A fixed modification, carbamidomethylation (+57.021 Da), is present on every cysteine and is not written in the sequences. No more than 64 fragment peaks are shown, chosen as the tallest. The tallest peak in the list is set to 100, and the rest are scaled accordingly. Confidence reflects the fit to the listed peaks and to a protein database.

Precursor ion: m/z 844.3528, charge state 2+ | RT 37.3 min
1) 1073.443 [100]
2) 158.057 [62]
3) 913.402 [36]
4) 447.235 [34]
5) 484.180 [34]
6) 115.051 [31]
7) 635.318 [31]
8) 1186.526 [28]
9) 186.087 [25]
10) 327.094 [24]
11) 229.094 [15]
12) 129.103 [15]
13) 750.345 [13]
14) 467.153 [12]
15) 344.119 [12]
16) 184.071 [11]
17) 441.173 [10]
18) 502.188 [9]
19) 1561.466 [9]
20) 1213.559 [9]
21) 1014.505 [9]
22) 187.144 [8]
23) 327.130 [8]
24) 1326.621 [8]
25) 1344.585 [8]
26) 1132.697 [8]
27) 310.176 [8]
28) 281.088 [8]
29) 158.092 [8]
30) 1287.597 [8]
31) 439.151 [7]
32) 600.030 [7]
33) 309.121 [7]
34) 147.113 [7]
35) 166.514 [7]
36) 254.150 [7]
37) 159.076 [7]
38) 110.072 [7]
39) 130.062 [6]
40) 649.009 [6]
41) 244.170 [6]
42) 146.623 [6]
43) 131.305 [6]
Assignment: (+43.01)-NADGTICYDSTHYK
Posterior probability: 85%
Calculated mass: 1686.6944 Da; Cleavages seen: 11 of 13; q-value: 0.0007; Protein match: Aldo-keto reductase family 1 member A1 (AKR1A1, P14550); Observed mass: 1686.691 Da; Residues whose order the peaks leave open: G4-T5, S10-T11
Peak labels: y1+ 147.113, y2+ 310.176, y3+ 447.235, y5+ 635.318, y6+ 750.345, y7+ 913.402, y8+ 1073.443, y9+ 1186.526, y11+ 1344.585, b1+ 158.057, b2+ 229.094, b3+ 344.119, b5+ 502.188, y1-H2O+ 129.103, b3-NH3+ 327.094, b5-H2O+ 484.180, a1+ 130.062, internal GT 159.076, internal DSTH 441.173, imm H 110.072

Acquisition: The sample was prepared from Homo sapiens. The proteins were cleaved with trypsin. Data were collected with HCD fragmentation on Q Exactive.